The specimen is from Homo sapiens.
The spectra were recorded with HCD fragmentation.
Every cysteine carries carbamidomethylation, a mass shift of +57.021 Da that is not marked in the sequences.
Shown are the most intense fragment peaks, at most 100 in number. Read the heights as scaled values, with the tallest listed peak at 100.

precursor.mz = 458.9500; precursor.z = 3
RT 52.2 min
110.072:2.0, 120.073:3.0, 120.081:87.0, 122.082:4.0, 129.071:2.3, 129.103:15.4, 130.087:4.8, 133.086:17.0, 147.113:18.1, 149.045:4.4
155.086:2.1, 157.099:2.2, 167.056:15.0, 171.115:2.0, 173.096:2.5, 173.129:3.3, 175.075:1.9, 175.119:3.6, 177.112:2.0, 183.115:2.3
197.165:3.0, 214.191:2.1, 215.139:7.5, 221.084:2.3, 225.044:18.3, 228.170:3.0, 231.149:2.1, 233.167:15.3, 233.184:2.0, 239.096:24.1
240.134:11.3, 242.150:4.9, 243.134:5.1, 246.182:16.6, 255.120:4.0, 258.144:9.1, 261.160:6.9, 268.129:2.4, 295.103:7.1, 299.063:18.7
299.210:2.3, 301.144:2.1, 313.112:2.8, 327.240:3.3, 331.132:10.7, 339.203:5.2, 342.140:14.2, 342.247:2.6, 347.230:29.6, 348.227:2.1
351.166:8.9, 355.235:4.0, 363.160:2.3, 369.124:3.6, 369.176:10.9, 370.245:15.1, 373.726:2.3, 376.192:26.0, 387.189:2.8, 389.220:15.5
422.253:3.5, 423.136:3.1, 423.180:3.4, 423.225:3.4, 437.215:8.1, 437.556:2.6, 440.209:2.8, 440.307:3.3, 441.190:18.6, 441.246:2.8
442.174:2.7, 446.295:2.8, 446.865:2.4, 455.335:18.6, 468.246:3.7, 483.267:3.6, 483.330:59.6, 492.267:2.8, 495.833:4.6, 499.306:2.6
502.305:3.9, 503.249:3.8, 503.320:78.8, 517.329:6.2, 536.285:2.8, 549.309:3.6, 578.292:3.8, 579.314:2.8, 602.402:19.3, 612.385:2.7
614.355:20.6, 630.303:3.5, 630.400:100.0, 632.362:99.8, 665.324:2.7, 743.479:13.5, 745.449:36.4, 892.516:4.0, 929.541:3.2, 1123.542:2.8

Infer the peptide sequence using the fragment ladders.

The precursor sits at m/z 458.9500 with charge 3+, so the neutral mass is 1373.828 Da.

y ions in order from the C-terminus, measured from water plus a proton (19.018):
y1 147.113: +128.095 = K
y2 246.182: +99.069 = V
y3 347.230: +101.048 = T
y4 446.295: +99.065 = V
y5 503.320: +57.025 = G
y6 632.362: +129.042 = E
y7 745.449: +113.087 = L/I
y8 892.516: +147.067 = F
Intact peptide (MH+) less the final y ion: 482.32 = an open gap

Start at 1.007 (a proton) and follow the b series from the N-terminus:
b(n) 299.210: +298.203 = an open gap
b(n) 370.245: +71.035 = A
b(n) 483.330: +113.085 = L/I
b(n) 630.400: +147.070 = F
b(n) 743.479: +113.079 = L/I
b(n) 929.541: +186.062 = tentatively W, or A + D, or E + G, order unknown

Combined: {298.203}ALFLEGVTVK. These steps give only the mass of each gap. L = Leu or Ile.

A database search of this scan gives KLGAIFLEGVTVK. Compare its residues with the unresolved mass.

KLG weighs 298.200, for the gap of 298.203.
Total: 1373.828 Da calculated, 1373.828 Da from the precursor.

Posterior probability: 99%
Peak annotations: y1 147.113, y2 246.182, y3 347.230, y4 446.295, y5 503.320, y6 632.362, y7 745.449, y8 892.516, b3 299.210, b4 370.245, b5 483.330, b6 630.400, b7 743.479, b9 929.541, y1-H2O 129.103, y1-NH3 130.087, y2-H2O 228.170, y4-NH3 2+ 215.139, y6-H2O 614.355, b4-NH3 2+ 177.112, b5-H2O 2+ 233.167, b6-H2O 612.385, a2 214.191, a5 455.335, a6 602.402, int(GV) 157.099, int(LG) 171.115, int(GVT-H2O) 240.134, int(LGA) 242.150, int(LE) 243.134, int(GVT) 258.144, int(IF) 261.160, int(LGAI) 355.235, int(EGVT) 387.189, int(GAIF) 389.220, imm. F 120.081